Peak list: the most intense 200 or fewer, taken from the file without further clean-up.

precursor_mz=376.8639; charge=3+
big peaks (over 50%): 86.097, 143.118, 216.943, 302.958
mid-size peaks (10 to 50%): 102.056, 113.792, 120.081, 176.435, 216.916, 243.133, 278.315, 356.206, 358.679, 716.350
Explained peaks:
y(5) 716.350
y(5)^2+ 358.679
imm L/I 86.097
imm F 120.081
Hits:
1. TIPTFQM[+15.9949]FK (0.60)
Observed mass: 1127.570 Da

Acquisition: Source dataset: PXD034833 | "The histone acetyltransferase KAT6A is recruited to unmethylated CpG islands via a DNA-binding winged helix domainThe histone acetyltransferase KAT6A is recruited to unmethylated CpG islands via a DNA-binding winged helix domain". Sample: Homo sapiens. Conditions of this sample: strain: HEK293; material: cells; extract: FLAG immunoprecipitation. The sample was digested using trypsin. Peptides were fragmented with HCD and the spectra were recorded on Q Exactive HF.